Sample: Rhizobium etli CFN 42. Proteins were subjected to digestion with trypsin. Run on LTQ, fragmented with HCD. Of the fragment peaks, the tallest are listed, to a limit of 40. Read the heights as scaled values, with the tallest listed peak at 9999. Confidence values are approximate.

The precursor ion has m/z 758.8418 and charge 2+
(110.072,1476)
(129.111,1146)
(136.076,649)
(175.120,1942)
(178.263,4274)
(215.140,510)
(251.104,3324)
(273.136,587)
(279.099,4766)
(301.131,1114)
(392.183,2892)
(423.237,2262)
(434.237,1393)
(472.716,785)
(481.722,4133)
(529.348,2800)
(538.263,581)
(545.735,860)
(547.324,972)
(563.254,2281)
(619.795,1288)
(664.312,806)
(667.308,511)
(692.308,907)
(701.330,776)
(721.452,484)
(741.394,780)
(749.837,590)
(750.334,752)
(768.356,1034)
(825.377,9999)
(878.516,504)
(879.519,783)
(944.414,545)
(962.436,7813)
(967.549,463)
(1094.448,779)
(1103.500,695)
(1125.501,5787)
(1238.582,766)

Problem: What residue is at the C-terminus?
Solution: Arginine [R].

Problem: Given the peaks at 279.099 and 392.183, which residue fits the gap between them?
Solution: It works out to 113.084, which fits leucine or isoleucine (L/I) (residue mass 113.084).

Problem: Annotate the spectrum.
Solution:
175.120,y1 +R
423.237,y3 +TF
538.263,y4 +D
667.308,y5 +E
768.356,y6 +T
825.377,y7 +G
962.436,y8 +H
481.722,y8(2+)
1125.501,y9 +Y
563.254,y9(2+)
1238.582,y10 +I
619.795,y10(2+)
701.330,y11(2+) +Y
279.099,b2 +DY
392.183,b3 +I
692.308,b5 +YH
1094.448,b9
472.716,y8-H2O(2+)
251.104,a2
664.312,a5
749.837,precursor-H2O(2+)
750.334,precursor-NH3(2+)
273.136,internal-YH-CO
301.131,internal-YH
110.072,H immonium
136.076,Y immonium

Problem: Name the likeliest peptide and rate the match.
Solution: DYIYHGTEDTFR
Match confidence: 0.99

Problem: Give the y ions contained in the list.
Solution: y1, y3, y4, y5, y6, y7, y8, y9, y10 and y11.

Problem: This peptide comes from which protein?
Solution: Methyltransferase protein (RHE_CH00772, Q2KC50), residues 32 to 43.

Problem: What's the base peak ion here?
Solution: m/z 825.377 = y7; the last 7 residues (GTEDTFR), charge 1+.

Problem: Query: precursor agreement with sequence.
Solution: The expected m/z is 758.8388, making the error +4.0 ppm.